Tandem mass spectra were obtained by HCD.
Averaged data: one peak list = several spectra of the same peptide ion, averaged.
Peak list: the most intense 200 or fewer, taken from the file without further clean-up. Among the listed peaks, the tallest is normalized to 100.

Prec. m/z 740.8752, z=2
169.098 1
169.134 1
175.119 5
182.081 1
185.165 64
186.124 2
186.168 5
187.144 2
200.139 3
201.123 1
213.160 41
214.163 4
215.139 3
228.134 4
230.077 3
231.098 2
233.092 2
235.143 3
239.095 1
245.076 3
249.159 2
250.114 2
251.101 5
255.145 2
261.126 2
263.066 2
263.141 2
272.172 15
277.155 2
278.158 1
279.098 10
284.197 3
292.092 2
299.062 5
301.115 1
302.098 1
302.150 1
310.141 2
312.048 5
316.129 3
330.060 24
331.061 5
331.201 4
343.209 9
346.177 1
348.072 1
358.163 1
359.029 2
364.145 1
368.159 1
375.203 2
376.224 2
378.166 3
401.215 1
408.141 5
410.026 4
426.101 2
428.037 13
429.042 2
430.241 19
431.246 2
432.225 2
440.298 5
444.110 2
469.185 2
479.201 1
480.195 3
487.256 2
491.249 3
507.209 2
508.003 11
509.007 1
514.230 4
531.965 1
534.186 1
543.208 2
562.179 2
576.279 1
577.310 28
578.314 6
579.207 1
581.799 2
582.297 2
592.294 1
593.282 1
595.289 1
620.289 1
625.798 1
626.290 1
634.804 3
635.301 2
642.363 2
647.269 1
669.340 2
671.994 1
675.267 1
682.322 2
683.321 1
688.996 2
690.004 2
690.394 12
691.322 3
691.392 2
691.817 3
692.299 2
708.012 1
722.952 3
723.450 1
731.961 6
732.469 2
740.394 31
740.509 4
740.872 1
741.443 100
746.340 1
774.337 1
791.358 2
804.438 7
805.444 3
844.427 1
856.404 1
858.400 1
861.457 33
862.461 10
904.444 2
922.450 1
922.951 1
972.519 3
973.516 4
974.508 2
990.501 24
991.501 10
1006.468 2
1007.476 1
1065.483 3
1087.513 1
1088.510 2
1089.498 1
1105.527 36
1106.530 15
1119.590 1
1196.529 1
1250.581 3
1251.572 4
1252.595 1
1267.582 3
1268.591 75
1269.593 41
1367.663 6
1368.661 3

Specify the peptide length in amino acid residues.
It has 13 residues.

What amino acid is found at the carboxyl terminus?
Arginine (R).

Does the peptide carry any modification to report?
Negative.

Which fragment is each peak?
175.12 y1 +R
272.17 y2 +P
343.21 y3 +A
430.24 y4 +S
577.31 y5 +F
690.39 y6 +L
804.44 y7 +N
861.46 y8 +G
990.50 y9 +E
1105.53 y10 +D
1268.59 y11 +Y
634.80 y11²⁺
1367.66 y12 +V
213.16 b2 +IV
376.22 b3 +Y
491.25 b4 +D
620.29 b5 +E
791.36 b7 +GN
904.44 b8 +L
255.15 y2-NH3
844.43 y8-NH3
1087.51 y10-H2O
1088.51 y10-NH3
1250.58 y11-H2O
1251.57 y11-NH3
625.80 y11-H2O²⁺
626.29 y11-NH3²⁺
774.34 b7-NH3
185.17 a2
592.29 a5
740.87 prec²⁺
169.10 AP internal
200.14 NL-CO internal
228.13 NL internal
235.14 VY-CO internal
245.08 DE internal
251.10 YD-CO internal
263.14 VY internal
279.10 YD internal
301.12 EGN internal
302.10 DEG internal
375.20 NLF internal
378.17 VYD internal
408.14 YDE internal
432.23 GNLF internal
507.21 VYDE internal
186.17 a2 M+1
214.16 b2 M+1
431.25 y4 M+1
578.31 y5 M+1
635.30 y11²⁺ M+1
691.39 y6 M+1
805.44 y7 M+1
862.46 y8 M+1
991.50 y9 M+1
1089.50 y10-NH3 M+1
1106.53 y10 M+1
1252.60 y11-NH3 M+1
1269.59 y11 M+1
1368.66 y12 M+1

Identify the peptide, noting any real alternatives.
IVYDEGNLFSAPR
Posterior probability: 99%
Lower-ranked matches: nothing close

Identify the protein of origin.
3-mercaptopyruvate sulfurtransferase (sseA, P31142), residues 91 to 103.

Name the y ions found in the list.
y1, y2, y3, y4, y5, y6, y7, y8, y9, y10, y11 and y12.